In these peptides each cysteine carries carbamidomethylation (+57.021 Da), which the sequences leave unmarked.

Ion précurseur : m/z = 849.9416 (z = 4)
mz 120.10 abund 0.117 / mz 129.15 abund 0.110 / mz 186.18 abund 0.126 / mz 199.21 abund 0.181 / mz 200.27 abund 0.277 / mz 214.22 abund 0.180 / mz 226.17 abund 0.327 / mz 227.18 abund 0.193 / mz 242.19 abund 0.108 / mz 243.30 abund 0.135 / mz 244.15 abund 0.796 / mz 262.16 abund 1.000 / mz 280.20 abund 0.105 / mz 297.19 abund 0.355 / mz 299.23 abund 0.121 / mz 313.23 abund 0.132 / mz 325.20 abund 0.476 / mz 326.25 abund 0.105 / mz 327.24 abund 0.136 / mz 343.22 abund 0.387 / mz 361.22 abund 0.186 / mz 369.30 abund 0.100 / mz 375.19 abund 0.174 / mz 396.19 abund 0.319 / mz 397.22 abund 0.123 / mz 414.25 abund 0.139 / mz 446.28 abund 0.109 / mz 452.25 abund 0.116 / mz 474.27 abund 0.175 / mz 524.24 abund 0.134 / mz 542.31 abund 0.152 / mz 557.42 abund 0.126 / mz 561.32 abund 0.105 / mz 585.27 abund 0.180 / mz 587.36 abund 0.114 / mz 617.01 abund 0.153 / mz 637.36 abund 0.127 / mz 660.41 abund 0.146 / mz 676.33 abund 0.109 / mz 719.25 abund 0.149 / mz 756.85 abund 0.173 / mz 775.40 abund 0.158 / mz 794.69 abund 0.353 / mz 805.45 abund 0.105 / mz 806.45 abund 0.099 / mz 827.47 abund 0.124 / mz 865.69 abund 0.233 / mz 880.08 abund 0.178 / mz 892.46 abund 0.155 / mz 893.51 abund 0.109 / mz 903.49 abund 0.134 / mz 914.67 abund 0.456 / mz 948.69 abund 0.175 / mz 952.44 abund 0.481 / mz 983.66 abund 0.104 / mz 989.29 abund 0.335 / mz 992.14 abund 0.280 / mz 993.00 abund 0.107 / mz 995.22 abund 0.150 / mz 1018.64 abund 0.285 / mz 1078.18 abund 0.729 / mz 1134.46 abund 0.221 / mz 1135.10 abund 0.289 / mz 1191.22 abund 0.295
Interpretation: ENVAQLFNVLLGDSHGLNIETLDKDVALDSR isolated at M+1
Assignment confidence: 0.90
Elemental formula: C147H239N41O51 | Calculated monoisotopic mass: 3394.7369 Da | Explained intensity: 62% | Cleavages seen: 18 of 30 | Residues whose order the peaks leave open: E1-N2, N8-V9, G12-D13, G16-E20, T21-L22, A27-D29, S30-R31
Assignments: [(262.16, "y2"), (561.32, "y5"), (660.41, "y6"), (775.40, "y7"), (903.49, "y8"), (452.25, "y8(2+)"), (1018.64, "y9"), (617.01, "y11(2+)"), (880.08, "y16(2+)"), (587.36, "y16(3+)"), (948.69, "y17(2+)"), (992.14, "y18(2+)"), (1078.18, "y20(2+)"), (719.25, "y20(3+)"), (1191.22, "y22(2+)"), (794.69, "y22(3+)"), (865.69, "y24(3+)"), (914.67, "y25(3+)"), (995.22, "y27(3+)"), (244.15, "b2"), (343.22, "b3"), (414.25, "b4"), (542.31, "b5"), (226.17, "b2-18"), (325.20, "b3-18"), (396.19, "b4-18"), (524.24, "b5-18"), (637.36, "b6-18"), (952.44, "y26(3+) or b18-18(2+)"), (120.10, "Imm-F")]

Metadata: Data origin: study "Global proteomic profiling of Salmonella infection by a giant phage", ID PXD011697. Proteolysis: trypsin. Which instrument? Orbitrap Fusion Lumos. Low-resolution MS/MS; allow 0.5 m/z on fragment masses.